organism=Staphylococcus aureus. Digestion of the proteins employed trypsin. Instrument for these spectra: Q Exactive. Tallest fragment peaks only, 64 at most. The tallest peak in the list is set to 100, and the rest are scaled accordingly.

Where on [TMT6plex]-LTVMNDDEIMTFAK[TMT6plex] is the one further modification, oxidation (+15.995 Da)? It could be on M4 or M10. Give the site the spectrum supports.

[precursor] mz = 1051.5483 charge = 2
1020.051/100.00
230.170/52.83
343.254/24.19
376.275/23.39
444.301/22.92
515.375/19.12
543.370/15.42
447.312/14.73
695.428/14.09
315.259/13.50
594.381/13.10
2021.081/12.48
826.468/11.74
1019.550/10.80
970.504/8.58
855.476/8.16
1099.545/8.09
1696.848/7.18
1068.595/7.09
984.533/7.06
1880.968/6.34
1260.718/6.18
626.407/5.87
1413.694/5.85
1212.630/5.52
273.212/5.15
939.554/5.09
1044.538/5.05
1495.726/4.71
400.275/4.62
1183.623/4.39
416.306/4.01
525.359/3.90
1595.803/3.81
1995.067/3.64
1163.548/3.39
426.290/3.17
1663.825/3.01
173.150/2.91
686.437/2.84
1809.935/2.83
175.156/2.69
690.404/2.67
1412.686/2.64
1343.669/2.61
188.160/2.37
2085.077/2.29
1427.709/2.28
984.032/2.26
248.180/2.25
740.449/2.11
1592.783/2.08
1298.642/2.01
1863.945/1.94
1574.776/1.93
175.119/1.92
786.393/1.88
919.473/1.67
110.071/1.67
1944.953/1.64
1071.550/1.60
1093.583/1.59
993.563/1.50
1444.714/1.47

The signal assigned to y5 at 826.468, y6 at 939.554 and y7 at 1068.595 is compatible with M4 and not with M10. The site is M4, that is, [TMT6plex]-LTVM[Oxidation]NDDEIMTFAK[TMT6plex].

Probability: 99%
Ion assignments:
230.170 intact tag
343.254 b1
376.275 y1
444.301 b2
515.375 a3
543.370 b3
447.312 y2
695.428 y4
315.259 a1
594.381 y3
826.468 y5
1019.550 parent-CH4SO 2+
970.504 b7-CH4SO
855.476 b6-CH4SO
1099.545 b8-CH4SO
1068.595 y7
626.407 b4-CH4SO
1212.630 b9-CH4SO
939.554 y6
1495.726 y11-CH4SO
1183.623 y8
416.306 a2
525.359 b3-H2O
1163.548 b8
426.290 b2-H2O
690.404 b4
1412.686 y10
1343.669 b10-CH4SO
740.449 b5-CH4SO
1298.642 y9
919.473 b6
1444.714 b11-CH4SO